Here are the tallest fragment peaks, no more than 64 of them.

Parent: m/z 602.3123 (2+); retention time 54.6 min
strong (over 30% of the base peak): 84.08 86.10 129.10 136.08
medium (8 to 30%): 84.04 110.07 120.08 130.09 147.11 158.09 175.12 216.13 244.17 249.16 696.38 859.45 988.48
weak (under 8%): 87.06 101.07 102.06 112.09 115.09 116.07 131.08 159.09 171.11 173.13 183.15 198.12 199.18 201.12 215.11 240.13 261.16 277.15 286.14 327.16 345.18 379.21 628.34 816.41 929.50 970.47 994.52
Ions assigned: 86.10 (immonium L/I); 84.08 (immonium K-NH3); 136.08 (immonium Y); 175.12 (y1); 859.45 (y7); 120.08 (immonium F); 988.48 (y8); 696.38 (y6); 216.13 (b2); 158.09 (y1-NH3); 84.04 (immonium E-H2O); 345.18 (b3); 198.12 (b2-H2O); 970.47 (y8-H2O); 171.11 (LG internal); 327.16 (b3-H2O); 379.21 (y3); 112.09 (immonium R-NH3); 102.06 (immonium E); 261.16 (FL internal)
Proposed sequence: SKEYGFLGFR
Est. probability: 99%
Modifications: none
Theoretical neutral mass: 1202.6084 Da
Error: +1.4 ppm
Share of listed intensity explained: 60%
Backbone bonds with an ion: 5 of 9
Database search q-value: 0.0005
Observed mass: 1202.610 Da
Order taken from the database: S1-K2, G5-L7, G8-F9

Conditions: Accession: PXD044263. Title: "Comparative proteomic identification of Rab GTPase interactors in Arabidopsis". Species of origin: Arabidopsis thaliana. Recorded for this sample: strain: Col-0; material: roots; treatment: naphthyl acetic acid; dose: 5 µM; time: 3 days after treatment (17 days growth); medium: 0.3x Murashige and Skoog, 1% sucrose, liquid; extract: anti-GFP co-immunoprecipitation of crosslinked microsomes. The enzyme used for digestion was trypsin. Instrument: Q Exactive.